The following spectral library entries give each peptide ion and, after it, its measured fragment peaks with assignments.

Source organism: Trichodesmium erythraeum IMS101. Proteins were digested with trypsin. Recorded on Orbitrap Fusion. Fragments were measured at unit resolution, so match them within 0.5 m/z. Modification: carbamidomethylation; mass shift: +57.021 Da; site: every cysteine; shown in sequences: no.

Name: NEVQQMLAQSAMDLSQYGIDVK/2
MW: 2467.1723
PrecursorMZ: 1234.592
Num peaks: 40
226.08 42 b2-H2O
227.14 31
228.26 35
244.09 85 b2
246.07 39 y2
315.08 35 a3
343.13 97 b3
344.15 40
360.10 37
361.18 37 y3
371.08 41
427.25 39
442.15 41
445.19 36
454.15 39 b4-NH3
471.19 63 b4
473.11 37
488.18 33
516.09 34
531.30 56 y5
542.22 36
556.11 36
582.16 46
599.27 100 b5
602.20 37
694.32 81 y6
696.23 32
730.20 49 b6
736.42 34
752.27 37
822.41 56 y7
826.49 43
843.40 34 b7
879.65 34
909.42 80 y8
910.30 32 y8+i
999.54 36 y18^2
1022.49 44 y9
1080.48 31
1625.75 47 y15
P(correct): 0.99

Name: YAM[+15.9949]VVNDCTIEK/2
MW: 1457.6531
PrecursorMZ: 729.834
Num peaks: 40
136.16 48
138.17 10
147.18 12 y1
155.18 12
207.20 42 a2
219.19 60
235.18 35 b2
247.12 16
258.21 20 y2-H2O
276.22 23 y2
318.19 44
346.30 22
382.19 82 b3
383.18 13 b3+i
389.30 25 y3
390.18 11
400.17 12
453.26 13 a4
472.23 10 y4-H2O
473.17 14
481.22 24 b4
490.31 23 y4
491.22 16
572.23 9
586.22 14
650.32 41 y5
651.32 10 y5+i
765.34 28 y6
766.32 9 y6+i
862.32 10 y7-NH3
879.37 98 y7
880.36 37 y7+i
978.41 100 y8
979.42 51 y8+i
980.39 12
1077.47 58 y9
1078.47 28 y9+i
1087.46 11
1160.47 16
1161.53 9
P(correct): 0.99

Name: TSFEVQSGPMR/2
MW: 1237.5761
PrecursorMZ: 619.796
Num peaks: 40
143.07 9
161.05 13 a2
175.06 12 y1
189.06 14 b2
207.16 7
234.96 6
249.12 7
277.14 28
318.14 18 b3-H2O
329.15 9 y6-H2O^2
364.08 9
376.13 7
403.18 12 y3
437.17 7 a4
443.23 16 y4-NH3 or y8-H2O^2
460.17 22 y4
461.30 6 y4+i
465.15 15 b4
547.23 69 y5
548.23 15 y5+i
564.20 7 b5
565.08 7
657.28 8 y6-H2O
658.24 17 y6-NH3
659.29 9 y6-NH3+i
675.27 81 y6
675.81 7
676.33 19
677.30 7
774.36 100 y7
775.33 38 y7+i
776.37 11
800.27 7
885.38 12 y8-H2O
886.36 11
903.37 64 y8
904.40 25 y8+i
1050.42 37 y9
1051.43 21 y9+i
1052.46 9
P(correct): 0.99

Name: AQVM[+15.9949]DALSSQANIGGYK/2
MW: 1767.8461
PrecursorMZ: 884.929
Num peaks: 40
183.08 44 b2-NH3
200.04 88 b2
263.05 24
299.12 42 b3
300.12 23
334.10 43
424.21 100 y4
497.21 22
515.25 22
515.65 22
537.33 40 y5
545.26 30
585.25 21
635.14 36
651.38 33 y6
666.25 32
715.27 26
722.01 24
722.40 23 y7
750.68 26
767.36 33
793.10 22
795.94 47
800.71 51
823.17 40
837.32 25
868.38 32
871.48 28
881.66 36
937.39 41 y9
977.58 28
1024.47 67 y10
1025.47 34 y10+i
1137.57 67 y11
1138.46 45 y11+i
1139.53 25
1208.49 26 y12
1209.53 22 y12+i
1323.50 45 y13
1324.35 22 y13+i
P(correct): 0.99

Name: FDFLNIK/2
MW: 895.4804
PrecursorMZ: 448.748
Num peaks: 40
147.08 24 y1
148.93 32
183.22 21
217.05 35
225.08 32
226.09 19
228.13 33
235.07 100 a2
236.07 21
242.11 19 y2-H2O
260.23 39 y2
261.13 22
263.08 51 b2
277.02 31
300.90 26
329.05 20
339.10 19
341.02 21
342.01 44
342.98 31
343.96 86
344.98 23
357.10 26 y3-NH3
359.96 28
361.01 29
361.89 85
363.01 31
374.22 53 y3
375.14 72 y6^2
376.07 36
395.22 33
458.19 20
480.15 28
487.27 22 y4
488.27 20
490.05 24
595.23 32
634.32 40 y5
749.34 27 y6
750.41 34 b6
P(correct): 0.99